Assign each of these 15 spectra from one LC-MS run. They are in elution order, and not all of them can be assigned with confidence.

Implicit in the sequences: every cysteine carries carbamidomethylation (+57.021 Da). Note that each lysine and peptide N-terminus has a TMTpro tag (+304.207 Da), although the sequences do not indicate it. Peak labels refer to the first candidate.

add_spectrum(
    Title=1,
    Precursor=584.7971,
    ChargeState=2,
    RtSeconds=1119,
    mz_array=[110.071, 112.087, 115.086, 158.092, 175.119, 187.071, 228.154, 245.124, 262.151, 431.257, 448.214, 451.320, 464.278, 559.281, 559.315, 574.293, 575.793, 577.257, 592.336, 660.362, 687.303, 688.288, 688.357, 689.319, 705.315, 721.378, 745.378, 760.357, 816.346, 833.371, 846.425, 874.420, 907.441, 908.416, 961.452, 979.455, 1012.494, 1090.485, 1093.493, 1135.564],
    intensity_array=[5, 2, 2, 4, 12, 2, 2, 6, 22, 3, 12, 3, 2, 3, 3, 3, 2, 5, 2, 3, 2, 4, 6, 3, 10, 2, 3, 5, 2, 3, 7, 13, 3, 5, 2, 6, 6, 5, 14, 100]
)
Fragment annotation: no ion series assigned
Ranked matches: none found

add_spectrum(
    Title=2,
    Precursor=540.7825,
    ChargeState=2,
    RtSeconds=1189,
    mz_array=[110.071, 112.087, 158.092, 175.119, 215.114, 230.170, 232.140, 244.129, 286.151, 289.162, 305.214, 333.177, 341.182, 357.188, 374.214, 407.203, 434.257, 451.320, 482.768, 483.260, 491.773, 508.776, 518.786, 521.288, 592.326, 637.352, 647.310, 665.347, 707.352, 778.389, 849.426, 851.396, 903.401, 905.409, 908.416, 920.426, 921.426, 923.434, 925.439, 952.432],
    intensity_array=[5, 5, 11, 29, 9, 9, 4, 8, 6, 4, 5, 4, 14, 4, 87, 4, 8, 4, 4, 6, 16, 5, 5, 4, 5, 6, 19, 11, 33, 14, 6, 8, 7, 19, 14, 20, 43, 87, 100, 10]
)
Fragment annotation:
y1+ +R	175.119
y2+ +G	232.140
y4+ +AA	374.214
y7+ +SAD	647.310
b1+ +E	434.257
b2+ +S	521.288
b3+ +A	592.326
b4+ +D	707.352
b5+ +A	778.389
b6+ +A	849.426
y1-NH3+	158.092
y2-NH3+	215.114
y3-NH3+	286.151
y4-NH3+	357.188
imm. R-NH3	112.087
intact tag	305.214
Ranked matches: {"ESADAAGR": 0.98}
Modifications: only the fixed ones
Monoisotopic mass: 1079.5532 Da
Error: -2.5 ppm
Organism: Mus musculus

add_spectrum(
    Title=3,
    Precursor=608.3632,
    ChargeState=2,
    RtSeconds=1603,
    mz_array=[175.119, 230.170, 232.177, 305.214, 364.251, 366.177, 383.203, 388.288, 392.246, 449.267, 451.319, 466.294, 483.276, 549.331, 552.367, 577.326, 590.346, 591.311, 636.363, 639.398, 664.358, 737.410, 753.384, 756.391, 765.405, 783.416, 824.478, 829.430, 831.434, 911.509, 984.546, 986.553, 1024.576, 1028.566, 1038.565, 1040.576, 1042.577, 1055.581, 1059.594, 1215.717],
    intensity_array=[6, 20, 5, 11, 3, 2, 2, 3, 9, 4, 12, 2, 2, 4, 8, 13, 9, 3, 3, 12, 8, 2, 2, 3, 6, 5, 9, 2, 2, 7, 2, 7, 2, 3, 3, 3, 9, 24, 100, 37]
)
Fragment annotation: no ion series assigned
Ranked matches: unassigned

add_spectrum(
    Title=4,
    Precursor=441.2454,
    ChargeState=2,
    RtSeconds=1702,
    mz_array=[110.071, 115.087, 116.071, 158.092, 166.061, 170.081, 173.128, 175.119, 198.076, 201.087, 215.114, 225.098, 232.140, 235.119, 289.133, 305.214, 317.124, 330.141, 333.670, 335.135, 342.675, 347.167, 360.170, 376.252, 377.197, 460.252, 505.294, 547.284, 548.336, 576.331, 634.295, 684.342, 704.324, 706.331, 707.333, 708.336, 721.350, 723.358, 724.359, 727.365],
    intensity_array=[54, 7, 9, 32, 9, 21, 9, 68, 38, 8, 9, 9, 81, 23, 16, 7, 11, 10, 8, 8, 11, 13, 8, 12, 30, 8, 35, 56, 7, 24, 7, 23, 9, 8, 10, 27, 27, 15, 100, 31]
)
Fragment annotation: no ion series assigned
Ranked matches: unknown

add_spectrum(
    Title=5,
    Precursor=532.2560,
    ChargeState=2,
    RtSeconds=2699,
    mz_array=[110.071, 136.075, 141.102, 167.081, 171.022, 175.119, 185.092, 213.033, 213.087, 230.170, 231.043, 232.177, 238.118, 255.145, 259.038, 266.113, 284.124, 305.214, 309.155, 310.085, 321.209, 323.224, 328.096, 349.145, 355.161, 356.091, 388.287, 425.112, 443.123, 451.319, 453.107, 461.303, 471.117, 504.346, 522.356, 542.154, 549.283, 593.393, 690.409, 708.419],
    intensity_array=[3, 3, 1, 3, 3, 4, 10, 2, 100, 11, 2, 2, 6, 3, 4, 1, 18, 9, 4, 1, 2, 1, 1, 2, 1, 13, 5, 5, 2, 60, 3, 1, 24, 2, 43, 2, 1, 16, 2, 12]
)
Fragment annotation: no ion series assigned
Ranked matches: no reliable match

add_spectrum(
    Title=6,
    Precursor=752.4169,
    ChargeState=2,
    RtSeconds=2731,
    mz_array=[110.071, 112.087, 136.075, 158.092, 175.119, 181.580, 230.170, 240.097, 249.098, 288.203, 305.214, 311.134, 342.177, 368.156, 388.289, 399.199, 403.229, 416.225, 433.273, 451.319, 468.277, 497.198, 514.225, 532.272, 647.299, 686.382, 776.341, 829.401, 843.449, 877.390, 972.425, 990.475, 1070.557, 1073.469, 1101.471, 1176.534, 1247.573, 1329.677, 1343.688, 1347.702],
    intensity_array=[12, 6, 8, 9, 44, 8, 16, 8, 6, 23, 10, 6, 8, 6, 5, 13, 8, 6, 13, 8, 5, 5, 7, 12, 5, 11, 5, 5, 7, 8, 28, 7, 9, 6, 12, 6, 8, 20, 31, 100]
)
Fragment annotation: no ion series assigned
Ranked matches: no confident match

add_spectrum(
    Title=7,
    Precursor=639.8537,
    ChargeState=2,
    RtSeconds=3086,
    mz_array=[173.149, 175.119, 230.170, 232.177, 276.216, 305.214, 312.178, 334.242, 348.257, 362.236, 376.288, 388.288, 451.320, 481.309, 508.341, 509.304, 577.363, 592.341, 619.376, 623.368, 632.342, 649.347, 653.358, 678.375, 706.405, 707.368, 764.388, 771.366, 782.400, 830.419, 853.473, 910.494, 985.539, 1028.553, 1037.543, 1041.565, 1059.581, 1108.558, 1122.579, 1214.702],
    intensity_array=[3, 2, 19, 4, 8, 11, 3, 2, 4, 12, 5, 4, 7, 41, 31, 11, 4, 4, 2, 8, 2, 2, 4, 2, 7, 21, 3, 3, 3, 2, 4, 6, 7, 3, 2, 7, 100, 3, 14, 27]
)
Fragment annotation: no ion series assigned
Ranked matches: no confident match

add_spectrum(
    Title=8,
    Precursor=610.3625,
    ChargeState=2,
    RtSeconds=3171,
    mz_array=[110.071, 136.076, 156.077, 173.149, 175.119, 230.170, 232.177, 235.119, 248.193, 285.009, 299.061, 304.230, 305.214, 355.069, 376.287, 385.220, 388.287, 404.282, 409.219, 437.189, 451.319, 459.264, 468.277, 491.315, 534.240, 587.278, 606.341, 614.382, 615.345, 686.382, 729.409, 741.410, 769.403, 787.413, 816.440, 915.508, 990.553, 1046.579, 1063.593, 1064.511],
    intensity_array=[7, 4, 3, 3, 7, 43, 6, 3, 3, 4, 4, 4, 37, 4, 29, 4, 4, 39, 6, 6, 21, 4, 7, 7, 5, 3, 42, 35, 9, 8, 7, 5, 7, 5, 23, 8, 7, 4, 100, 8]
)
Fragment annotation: no ion series assigned
Ranked matches: no reliable match

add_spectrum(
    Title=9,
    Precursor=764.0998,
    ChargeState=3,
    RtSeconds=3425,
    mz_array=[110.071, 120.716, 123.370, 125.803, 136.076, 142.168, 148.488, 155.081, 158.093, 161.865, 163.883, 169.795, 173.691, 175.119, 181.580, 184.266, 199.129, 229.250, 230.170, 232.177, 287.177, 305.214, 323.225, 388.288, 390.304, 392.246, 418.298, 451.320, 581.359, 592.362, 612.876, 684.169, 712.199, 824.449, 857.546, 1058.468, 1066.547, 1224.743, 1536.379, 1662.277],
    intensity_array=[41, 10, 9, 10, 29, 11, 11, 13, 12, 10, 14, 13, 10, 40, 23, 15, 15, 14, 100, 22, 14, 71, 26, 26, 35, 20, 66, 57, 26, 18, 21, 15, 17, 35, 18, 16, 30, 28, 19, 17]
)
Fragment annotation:
y1+ +K	451.320
y5+	1224.743
y5++	612.876
b1+ +L	418.298
b2+ +Y	581.359
b4+ +QD	824.449
b6+ +QN	1066.547
a1+	390.304
imm. Y	136.076
intact tag	305.214
Ranked matches: {"LYQDQNPDKEK": 0.80}

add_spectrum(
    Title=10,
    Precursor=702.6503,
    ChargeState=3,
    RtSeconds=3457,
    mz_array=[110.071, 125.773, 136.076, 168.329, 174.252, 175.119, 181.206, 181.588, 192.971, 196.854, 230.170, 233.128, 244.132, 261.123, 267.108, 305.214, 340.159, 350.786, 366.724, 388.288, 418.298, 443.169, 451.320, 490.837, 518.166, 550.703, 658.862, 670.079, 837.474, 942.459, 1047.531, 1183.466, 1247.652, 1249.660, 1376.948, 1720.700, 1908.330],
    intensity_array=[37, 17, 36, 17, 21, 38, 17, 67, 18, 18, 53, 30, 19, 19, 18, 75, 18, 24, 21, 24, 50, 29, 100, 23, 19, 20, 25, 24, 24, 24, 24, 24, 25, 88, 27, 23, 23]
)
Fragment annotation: no ion series assigned
Ranked matches: none found

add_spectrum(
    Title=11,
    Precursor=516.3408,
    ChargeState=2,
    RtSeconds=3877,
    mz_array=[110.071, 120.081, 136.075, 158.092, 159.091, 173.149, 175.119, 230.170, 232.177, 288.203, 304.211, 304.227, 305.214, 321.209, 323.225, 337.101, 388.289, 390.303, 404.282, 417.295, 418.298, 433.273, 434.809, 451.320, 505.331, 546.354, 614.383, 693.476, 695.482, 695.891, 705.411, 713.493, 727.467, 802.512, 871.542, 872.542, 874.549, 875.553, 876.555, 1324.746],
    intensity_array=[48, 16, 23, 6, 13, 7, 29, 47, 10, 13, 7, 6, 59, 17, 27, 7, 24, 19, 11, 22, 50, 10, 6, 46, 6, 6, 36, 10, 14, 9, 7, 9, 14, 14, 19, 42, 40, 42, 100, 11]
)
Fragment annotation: no ion series assigned
Ranked matches: no confident match

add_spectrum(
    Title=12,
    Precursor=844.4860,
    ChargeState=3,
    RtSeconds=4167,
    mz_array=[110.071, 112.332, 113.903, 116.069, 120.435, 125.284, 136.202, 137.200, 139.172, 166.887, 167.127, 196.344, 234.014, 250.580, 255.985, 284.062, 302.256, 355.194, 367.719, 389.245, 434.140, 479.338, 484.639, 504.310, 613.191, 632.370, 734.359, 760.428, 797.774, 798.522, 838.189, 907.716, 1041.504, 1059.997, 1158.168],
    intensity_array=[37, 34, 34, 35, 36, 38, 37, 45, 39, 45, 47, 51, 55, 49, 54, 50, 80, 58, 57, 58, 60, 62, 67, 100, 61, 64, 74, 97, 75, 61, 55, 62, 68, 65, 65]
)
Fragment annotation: no ion series assigned
Ranked matches: unassigned

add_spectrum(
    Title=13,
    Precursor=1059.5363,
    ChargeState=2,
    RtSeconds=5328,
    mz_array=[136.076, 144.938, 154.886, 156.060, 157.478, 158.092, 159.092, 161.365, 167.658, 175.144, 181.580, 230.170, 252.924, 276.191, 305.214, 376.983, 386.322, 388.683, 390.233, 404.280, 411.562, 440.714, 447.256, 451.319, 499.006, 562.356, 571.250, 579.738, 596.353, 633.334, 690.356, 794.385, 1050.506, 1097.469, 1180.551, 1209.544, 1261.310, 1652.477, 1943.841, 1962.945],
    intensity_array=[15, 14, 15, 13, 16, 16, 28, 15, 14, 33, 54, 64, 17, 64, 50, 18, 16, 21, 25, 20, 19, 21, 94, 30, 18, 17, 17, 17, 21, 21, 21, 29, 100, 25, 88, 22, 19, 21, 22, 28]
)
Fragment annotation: no ion series assigned
Ranked matches: not identified

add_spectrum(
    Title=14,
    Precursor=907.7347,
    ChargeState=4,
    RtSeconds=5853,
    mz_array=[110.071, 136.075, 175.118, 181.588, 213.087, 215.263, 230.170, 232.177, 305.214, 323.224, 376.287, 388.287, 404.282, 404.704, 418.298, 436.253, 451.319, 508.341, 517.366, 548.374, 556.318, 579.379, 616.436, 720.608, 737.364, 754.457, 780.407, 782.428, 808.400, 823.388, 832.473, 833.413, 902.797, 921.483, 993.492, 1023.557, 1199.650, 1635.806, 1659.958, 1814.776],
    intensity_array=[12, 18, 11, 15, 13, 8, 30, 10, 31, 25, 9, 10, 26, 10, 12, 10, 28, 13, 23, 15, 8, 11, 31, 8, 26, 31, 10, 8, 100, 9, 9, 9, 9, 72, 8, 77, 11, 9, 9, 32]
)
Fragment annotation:
y1+ +R	175.118
y5+	556.318
y7+ +VV	754.457
y10+ +PGD	1023.557
b4+	737.364
b5+ +A	808.400
b6+ +L	921.483
a5+	780.407
internal DCKD	823.388
intact tag	305.214
Ranked matches: {"SSEEALIVPPDAVAVDCKDPGDVVPVGQR": 0.90}
Modifications: only the fixed ones
Monoisotopic mass: 3626.9111 Da
Error: -0.4 ppm
Organism: Mus musculus

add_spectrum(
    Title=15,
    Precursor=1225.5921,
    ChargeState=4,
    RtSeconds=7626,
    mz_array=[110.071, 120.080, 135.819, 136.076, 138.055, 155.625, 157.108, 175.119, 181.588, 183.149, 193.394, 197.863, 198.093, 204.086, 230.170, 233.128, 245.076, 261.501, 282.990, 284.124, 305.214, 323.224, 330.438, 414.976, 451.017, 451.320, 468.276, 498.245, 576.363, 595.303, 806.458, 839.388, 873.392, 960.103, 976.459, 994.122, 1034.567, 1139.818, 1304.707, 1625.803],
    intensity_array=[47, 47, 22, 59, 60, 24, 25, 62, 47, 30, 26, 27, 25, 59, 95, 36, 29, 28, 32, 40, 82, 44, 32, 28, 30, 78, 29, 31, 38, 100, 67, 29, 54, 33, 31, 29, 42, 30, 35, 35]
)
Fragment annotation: no ion series assigned
Ranked matches: no confident match

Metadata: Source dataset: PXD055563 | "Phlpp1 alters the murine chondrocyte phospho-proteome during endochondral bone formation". The sample analysed here came from Mus musculus. Sample conditions: material: chondrocytes; extract: total protein (unenriched); fraction: 06. The enzyme used for digestion was trypsin. Mass spectrometer used: Orbitrap Fusion Lumos.